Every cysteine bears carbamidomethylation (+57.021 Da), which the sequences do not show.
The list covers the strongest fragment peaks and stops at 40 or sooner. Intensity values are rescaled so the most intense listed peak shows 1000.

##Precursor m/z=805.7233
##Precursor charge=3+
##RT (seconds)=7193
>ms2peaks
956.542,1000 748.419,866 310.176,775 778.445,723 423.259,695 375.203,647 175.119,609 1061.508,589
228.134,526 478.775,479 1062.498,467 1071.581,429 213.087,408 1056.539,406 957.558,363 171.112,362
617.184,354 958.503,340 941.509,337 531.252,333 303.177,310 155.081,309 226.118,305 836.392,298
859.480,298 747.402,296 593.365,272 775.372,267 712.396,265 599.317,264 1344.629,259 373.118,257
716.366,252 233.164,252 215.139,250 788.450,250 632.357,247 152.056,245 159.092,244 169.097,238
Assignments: 233.16 (a2), 310.18 (y2), 373.12 (int. PDC), 375.20 (b3), 423.26 (y3), 593.37 (y5), 599.32 (b6-17), 617.18 (int. PDCED), 712.40 (b7-17), 778.45 (y7), 941.51 (y8), 1056.54 (y9)
Leading candidate: LFNLAGLEPDCEDYGQAVIYK (confidence 0.90)
Mods: only the fixed ones
Chemical formula: C109H163N25O35S
Calculated monoisotopic mass: 2414.1464 Da
Precursor mass error: +0.7 ppm
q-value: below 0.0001
Species: Ruegeria pomeroyi
Precursor neutral mass: 2414.148 Da
Residues whose order the peaks leave open: L1-N3, L4-E12, G15-Q16, A17-V18, Y20-K21

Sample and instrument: Species in the dataset: Alteromonas macleodii and Ruegeria pomeroyi DSS-3. Sample details: strain: DSS-3; material: cells; medium: glucose + acetate. The digest was prepared with trypsin. Source instrument: Orbitrap Fusion.